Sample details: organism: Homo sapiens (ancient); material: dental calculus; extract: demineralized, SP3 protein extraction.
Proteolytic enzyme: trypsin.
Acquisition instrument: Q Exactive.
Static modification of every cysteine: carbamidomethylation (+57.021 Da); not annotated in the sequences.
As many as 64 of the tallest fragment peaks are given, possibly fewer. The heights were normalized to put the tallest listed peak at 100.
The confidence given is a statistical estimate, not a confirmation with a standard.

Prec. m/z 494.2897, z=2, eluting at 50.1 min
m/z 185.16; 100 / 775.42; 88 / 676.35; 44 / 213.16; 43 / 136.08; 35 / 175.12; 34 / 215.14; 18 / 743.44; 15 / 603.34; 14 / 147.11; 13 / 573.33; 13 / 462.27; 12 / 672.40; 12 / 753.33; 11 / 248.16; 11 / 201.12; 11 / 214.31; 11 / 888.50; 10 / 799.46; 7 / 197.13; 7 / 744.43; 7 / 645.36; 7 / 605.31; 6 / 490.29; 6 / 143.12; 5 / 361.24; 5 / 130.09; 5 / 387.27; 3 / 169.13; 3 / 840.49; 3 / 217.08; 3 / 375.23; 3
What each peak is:
ion	m/z
y1 +K	147.11
y2 +T	248.16
y3 +L	361.24
y4 +E	490.29
y5 +D	605.31
y6 +A	676.35
y7 +V	775.42
y8 +L	888.50
b2 +VL	213.16
y1-NH3	130.09
a2	185.16
LT-H2O internal	197.13
LT internal	215.14
Best match: VLVADELTK
Estimated probability: 0.99
PTMs: none; Intensity explained: 63%; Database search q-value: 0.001; Measured neutral mass: 986.565 Da